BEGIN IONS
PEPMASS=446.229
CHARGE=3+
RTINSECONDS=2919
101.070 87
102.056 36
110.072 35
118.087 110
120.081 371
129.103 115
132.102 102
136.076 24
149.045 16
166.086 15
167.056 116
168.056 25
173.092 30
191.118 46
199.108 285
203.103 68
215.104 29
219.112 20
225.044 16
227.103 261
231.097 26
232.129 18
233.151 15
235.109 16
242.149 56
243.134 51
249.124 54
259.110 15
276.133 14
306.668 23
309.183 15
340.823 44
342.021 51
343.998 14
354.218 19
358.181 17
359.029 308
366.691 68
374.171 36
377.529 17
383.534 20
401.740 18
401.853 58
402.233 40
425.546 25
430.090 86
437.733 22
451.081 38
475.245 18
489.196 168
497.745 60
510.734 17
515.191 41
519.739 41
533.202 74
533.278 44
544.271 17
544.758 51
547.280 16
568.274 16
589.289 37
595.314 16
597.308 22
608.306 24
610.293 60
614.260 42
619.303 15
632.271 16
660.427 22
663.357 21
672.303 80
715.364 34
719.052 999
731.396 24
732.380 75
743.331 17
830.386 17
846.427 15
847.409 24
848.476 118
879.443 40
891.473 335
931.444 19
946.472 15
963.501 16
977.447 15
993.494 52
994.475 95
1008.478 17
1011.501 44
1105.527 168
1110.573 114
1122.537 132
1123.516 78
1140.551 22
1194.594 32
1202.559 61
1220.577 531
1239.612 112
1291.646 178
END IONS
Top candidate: PEFDGKRFQNV
ID confidence: 99%
Not ruled out: none in contention
Molecular formula: C60H89N17O18 | Theoretical neutral mass: 1335.6571 Da | Intensity explained: 27% | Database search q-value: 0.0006
Interpreted peaks:
imm. Q: 101.07
imm. E: 102.06
y1: 118.09
imm. F: 120.08
a2: 199.11
y2-NH3: 215.10
b2: 227.10
y2: 232.13
b3: 374.17
b4: 489.20
b9-H2O(2+): 544.27
b9-NH3(2+): 544.76
y9-NH3(2+): 547.28
b10(2+): 610.29
y5: 663.36
y7: 848.48
y8-NH3: 946.47
y8: 963.50
y9: 1110.57
b10-NH3: 1202.56
y10: 1239.61

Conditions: The biological material was derived from Homo sapiens. The sample: extract: MHC class I immunoprecipitated peptides. No enzymatic digestion preceded the measurement of these peptides. Note that the instrument was orbitrap.